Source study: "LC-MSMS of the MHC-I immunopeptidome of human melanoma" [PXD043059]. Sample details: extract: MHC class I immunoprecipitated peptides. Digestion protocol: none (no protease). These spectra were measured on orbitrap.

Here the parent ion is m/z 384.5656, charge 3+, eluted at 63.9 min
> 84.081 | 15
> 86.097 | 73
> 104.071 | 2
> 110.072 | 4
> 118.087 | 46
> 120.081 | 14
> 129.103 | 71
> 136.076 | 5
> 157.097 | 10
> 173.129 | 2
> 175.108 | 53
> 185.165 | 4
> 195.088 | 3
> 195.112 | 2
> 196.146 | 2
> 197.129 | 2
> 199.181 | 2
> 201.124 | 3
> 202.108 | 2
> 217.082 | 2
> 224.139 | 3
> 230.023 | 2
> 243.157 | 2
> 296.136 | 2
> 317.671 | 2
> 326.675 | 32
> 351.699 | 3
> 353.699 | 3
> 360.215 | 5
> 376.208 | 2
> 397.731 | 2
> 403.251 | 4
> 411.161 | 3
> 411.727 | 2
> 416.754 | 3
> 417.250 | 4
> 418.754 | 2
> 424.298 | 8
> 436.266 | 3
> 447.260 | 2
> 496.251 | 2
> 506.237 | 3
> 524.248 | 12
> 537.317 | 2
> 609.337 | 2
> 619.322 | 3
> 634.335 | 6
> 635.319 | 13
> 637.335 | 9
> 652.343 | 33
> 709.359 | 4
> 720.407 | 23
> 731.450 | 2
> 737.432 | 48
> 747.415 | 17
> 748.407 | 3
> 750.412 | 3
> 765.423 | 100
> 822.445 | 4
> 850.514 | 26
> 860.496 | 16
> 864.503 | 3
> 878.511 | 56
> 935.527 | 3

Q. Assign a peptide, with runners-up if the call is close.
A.
- KLGHTDILVGV | confident

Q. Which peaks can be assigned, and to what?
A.
m/z 118.087: y1 +V
m/z 175.108: y2 +G
m/z 436.266: b4
m/z 537.317: b5 +T
m/z 652.343: b6 +D
m/z 326.675: b6^2+
m/z 765.423: b7 +I
m/z 878.511: b8 +L
m/z 157.097: y2-18
m/z 634.335: b6-18
m/z 635.319: b6-17
m/z 317.671: b6-18^2+
m/z 747.415: b7-18
m/z 748.407: b7-17
m/z 860.496: b8-18
m/z 737.432: a7
m/z 850.514: a8
m/z 195.088: int(GH)
m/z 217.082: int(TD)
m/z 296.136: int(GHT)
m/z 411.161: int(GHTD)
m/z 84.081: K-17 immonium
m/z 86.097: L/I immonium
m/z 110.072: H immonium

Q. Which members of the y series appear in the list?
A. y1 and y2.

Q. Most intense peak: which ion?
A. The peak at m/z 765.423 belongs to b7, i.e. the first 7 residues (KLGHTDI), charge 1+.

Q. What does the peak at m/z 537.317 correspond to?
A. The peak at m/z 537.317 is b5: the first 5 residues (KLGHT), charge 1+.

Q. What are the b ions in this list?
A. b4, b5, b6, b7 and b8.